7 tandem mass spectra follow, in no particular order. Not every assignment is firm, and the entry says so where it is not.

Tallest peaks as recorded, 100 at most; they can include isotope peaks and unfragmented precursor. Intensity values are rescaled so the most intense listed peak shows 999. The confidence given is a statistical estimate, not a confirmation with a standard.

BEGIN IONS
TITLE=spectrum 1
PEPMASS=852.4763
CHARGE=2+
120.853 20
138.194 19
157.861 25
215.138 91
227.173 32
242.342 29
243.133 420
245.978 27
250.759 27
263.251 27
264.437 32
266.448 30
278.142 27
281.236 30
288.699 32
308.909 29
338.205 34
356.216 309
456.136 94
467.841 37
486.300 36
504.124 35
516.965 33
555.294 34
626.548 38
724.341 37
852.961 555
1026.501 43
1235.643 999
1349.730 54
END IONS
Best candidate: ELILPLSITATEFEK
Reliability: 0.90
Precursor error: -0.7 ppm
Share of listed intensity explained: 59%
Backbone bonds with an ion: 4 of 14
Measured neutral mass: 1702.938 Da
Residues the ladder does not order: E1-L2, P5-T9, A10-K15
Matched peaks: a2 at 215.14 | int(LI) at 227.17 | b2 at 243.13 | b3-H2O at 338.21 | b3 at 356.22 | y6 at 724.34 | y11 at 1235.64

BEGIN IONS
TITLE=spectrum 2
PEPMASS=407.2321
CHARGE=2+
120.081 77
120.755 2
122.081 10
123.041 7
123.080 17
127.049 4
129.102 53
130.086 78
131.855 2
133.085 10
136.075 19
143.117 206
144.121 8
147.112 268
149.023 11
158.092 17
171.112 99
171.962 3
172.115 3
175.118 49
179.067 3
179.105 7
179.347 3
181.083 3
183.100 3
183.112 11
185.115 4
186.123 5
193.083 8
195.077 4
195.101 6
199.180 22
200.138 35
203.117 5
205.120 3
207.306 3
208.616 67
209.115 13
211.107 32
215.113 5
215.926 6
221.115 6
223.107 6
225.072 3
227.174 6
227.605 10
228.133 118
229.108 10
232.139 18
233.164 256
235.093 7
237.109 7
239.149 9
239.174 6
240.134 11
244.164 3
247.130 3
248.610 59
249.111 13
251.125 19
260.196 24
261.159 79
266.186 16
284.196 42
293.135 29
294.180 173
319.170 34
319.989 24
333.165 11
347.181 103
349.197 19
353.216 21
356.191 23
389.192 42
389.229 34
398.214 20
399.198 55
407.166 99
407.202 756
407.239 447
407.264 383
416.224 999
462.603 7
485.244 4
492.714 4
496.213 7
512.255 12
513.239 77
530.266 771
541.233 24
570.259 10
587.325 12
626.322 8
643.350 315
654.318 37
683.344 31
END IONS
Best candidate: GLINPSGR
Reliability: 0.99
Precursor error: -1.0 ppm
Share of listed intensity explained: 46%
Backbone bonds with an ion: 6 of 7
Measured neutral mass: 812.450 Da
Residues the ladder does not order: G1-L2
Matched peaks: a2 at 143.12 | a2 13C at 144.12 | y1-NH3 at 158.09 | b2 at 171.11 | b2 13C at 172.12 | y1 at 175.12 | int(LI-CO) at 199.18 | int(IN-CO) at 200.14 | y4++ at 208.62 | y4++ 13C at 209.12 | y2-NH3 at 215.11 | int(LI) at 227.17 | int(IN) at 228.13 | y2 at 232.14 | b3-H2O at 266.19 | b3 at 284.20 | y3 at 319.17 | y4-H2O at 398.21 | y4-NH3 at 399.20 | y4 at 416.22 | y5-H2O at 512.26 | y5-NH3 at 513.24 | y5 at 530.27 | y6-NH3 at 626.32 | y6 at 643.35

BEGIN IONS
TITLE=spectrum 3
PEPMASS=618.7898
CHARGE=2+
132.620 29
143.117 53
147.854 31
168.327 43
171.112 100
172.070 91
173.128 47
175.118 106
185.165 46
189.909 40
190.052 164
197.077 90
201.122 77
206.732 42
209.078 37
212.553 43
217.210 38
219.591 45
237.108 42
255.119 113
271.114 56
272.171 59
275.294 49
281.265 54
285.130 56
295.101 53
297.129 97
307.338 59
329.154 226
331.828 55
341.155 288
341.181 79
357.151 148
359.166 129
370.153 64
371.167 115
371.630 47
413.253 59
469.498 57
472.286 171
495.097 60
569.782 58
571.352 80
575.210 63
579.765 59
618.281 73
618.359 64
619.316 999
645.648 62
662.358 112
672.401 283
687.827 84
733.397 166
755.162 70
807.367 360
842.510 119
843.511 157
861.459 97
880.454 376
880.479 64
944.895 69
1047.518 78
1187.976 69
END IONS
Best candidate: (ac)-M(ox)EGGAALYNPR
Reliability: 0.90
Precursor error: +3.7 ppm
Share of listed intensity explained: 12%
Backbone bonds with an ion: 6 of 10
Measured neutral mass: 1235.565 Da
Residues the ladder does not order: E2-G3, G4-A5, L7-N9
Matched peaks: y1 at 175.12 | b1 at 190.05 | y2 at 272.17 | b6 at 575.21 | y5 at 662.36 | y6 at 733.40 | y8 at 861.46 | y10 at 1047.52

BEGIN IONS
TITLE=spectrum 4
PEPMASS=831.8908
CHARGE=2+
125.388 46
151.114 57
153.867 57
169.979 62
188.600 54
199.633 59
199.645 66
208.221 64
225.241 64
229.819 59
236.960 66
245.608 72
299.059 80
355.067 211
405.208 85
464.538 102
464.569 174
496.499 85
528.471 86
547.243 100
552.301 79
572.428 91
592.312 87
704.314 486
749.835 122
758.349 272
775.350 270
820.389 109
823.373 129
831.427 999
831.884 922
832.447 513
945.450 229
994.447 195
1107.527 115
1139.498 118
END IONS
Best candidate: FPSTNGNGLAPSDTER
Reliability: 0.90
Precursor error: +1.5 ppm
Share of listed intensity explained: 41%
Backbone bonds with an ion: 6 of 15
Measured neutral mass: 1661.767 Da
Residues the ladder does not order: P2-N5, G6-N7, L9-A10, P11-D13, T14-R16
Matched peaks: y3 at 405.21 | b5 at 547.24 | y6 at 704.31 | y15-NH3++ at 749.84 | y15++ at 758.35 | b8 at 775.35 | precursor-NH3++ at 823.37 | precursor++ at 831.88 | y9 at 945.45

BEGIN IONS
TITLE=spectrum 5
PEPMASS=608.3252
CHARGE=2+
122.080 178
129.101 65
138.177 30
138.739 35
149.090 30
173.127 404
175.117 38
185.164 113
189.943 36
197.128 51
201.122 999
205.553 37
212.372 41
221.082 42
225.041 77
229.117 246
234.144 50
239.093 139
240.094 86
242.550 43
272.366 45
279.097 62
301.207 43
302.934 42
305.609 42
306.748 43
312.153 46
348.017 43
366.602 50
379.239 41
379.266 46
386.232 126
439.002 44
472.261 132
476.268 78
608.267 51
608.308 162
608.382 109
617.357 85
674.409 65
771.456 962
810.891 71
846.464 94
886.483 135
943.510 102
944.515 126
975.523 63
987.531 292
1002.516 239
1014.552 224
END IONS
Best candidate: DLTDPVVELSK
Reliability: 0.99
Precursor error: -2.9 ppm
Share of listed intensity explained: 49%
Backbone bonds with an ion: 6 of 10
Measured neutral mass: 1214.636 Da
Residues the ladder does not order: D1-L2, E8-L9, S10-K11
Matched peaks: y1-H2O at 129.10 | int(PV) at 197.13 | a2 at 201.12 | b2 at 229.12 | y2 at 234.14 | b3-H2O at 312.15 | y7++ at 386.23 | y4 at 476.27 | y6 at 674.41 | y7 at 771.46 | y8 at 886.48 | y9 at 987.53

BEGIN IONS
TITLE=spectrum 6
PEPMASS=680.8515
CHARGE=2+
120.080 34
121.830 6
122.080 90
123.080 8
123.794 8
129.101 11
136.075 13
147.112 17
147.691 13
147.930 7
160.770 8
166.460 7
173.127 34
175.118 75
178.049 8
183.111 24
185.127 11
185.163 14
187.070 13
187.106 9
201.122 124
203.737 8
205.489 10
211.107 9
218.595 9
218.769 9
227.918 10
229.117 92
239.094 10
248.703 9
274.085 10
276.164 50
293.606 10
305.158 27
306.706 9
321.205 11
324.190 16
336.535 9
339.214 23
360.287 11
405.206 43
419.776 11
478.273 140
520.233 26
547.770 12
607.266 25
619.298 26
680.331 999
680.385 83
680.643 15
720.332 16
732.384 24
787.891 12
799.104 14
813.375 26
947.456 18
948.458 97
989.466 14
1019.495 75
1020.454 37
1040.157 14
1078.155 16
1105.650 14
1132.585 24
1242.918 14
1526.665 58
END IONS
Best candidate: EVIASEIVDGGGSK
Reliability: 0.99
Precursor error: +0.2 ppm
Share of listed intensity explained: 21%
Backbone bonds with an ion: 8 of 13
Measured neutral mass: 1359.688 Da
Residues the ladder does not order: E1-V2, S5-E6, G10-S13
Matched peaks: y1-H2O at 129.10 | y1 at 147.11 | a2 at 201.12 | b2-H2O at 211.11 | b2 at 229.12 | b3-H2O at 324.19 | y5 at 405.21 | y6 at 520.23 | y7 at 619.30 | y8 at 732.38 | y10 at 948.46 | y11 at 1019.50 | y12 at 1132.59

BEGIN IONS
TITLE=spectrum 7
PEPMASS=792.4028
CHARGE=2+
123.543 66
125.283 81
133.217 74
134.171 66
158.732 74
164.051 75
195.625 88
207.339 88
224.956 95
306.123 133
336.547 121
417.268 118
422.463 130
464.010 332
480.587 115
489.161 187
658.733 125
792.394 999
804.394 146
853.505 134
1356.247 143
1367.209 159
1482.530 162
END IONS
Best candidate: (ac)-MDAELEPVALTPQK
Reliability: 0.60
Next best: none of these (confidence 0.40)
Measured neutral mass: 1582.791 Da
Matched peaks: b4 at 489.16 | y8 at 853.51

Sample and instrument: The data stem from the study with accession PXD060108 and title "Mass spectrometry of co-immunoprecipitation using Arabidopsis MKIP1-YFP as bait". Taxonomy: Arabidopsis thaliana. Proteolytic enzyme: trypsin. Source instrument: Q Exactive. The software merged each recognised isotope cluster into one peak at charge 1.